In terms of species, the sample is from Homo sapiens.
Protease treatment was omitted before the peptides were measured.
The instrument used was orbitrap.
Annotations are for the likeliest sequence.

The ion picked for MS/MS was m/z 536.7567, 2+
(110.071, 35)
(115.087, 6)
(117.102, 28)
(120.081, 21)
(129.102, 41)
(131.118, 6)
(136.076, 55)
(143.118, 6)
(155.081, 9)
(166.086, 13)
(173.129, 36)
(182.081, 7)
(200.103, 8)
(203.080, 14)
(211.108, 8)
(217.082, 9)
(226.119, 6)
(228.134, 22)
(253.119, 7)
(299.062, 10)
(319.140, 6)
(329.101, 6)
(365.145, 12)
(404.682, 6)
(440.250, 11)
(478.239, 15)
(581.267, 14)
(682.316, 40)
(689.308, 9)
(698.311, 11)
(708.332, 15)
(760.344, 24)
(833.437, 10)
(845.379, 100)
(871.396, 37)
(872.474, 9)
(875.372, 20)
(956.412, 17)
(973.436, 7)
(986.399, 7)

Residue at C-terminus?
That is phenylalanine (F).

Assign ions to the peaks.
mz,ion
166.086,y1 +F
253.119,y2 +S
581.267,y5 +GRD
682.316,y6 +T
845.379,y7 +Y
973.436,y8 +Q
228.134,b2 +VQ
956.412,y8-NH3
211.108,b2-NH3
478.239,int YTGR
120.081,Imm-F
136.076,Imm-Y

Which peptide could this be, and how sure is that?
VQYTGRDSF
Confidence: 0.99
Competing matches: n/a

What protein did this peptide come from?
Alpha-1,3-mannosyl-glycoprotein 2-beta-N-acetylglucosaminyltransferase (MGAT1, P26572), residues 386 to 394.

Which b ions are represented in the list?
b2.

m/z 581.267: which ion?
m/z 581.267 corresponds to y5, i.e. the last 5 residues (GRDSF), charge 1+.

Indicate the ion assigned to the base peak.
You are looking at y7 at m/z 845.379, which corresponds to the last 7 residues (YTGRDSF), charge 1+.